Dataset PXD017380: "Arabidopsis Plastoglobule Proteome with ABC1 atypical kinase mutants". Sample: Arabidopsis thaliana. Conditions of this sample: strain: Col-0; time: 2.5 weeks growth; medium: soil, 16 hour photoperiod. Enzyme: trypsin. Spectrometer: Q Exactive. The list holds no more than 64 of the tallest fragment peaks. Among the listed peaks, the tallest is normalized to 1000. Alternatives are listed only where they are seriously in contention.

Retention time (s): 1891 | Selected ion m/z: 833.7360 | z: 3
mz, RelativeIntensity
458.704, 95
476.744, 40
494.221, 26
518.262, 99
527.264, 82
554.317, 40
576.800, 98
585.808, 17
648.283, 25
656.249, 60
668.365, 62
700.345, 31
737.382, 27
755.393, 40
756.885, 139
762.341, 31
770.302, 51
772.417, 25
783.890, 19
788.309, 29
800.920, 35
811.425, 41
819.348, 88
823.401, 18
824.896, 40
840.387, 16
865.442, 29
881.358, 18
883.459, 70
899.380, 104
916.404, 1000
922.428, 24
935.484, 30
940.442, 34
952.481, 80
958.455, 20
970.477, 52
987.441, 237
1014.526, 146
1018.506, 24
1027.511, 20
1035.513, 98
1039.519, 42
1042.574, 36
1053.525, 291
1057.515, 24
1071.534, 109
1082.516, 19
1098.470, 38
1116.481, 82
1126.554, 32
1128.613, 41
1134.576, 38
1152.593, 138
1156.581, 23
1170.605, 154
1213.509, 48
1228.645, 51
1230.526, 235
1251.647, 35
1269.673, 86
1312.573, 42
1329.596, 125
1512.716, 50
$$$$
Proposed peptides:
  IPTELNSQSTVVNEAPGNEEENK - firm
Mods: none
Monoisotopic mass: 2498.1773 Da
Mass error: +3.6 ppm
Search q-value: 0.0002
Assignments:
* 458.70 = y8++
* 494.22 = y9++
* 554.32 = b5
* 648.28 = y5
* 656.25 = internal-PGNEEE
* 668.37 = b6
* 737.38 = b7-H2O
* 755.39 = b7
* 819.35 = y7
* 865.44 = b8-H2O
* 883.46 = b8
* 899.38 = y8-NH3
* 916.40 = y8
* 952.48 = b9-H2O
* 970.48 = b9
* 987.44 = y9
* 1053.53 = b10-H2O
* 1071.53 = b10
* 1098.47 = y10-H2O
* 1116.48 = y10
* 1152.59 = b11-H2O
* 1170.61 = b11
* 1213.51 = y11-NH3
* 1230.53 = y11
* 1251.65 = b12-H2O
* 1269.67 = b12
* 1312.57 = y12-NH3
* 1329.60 = y12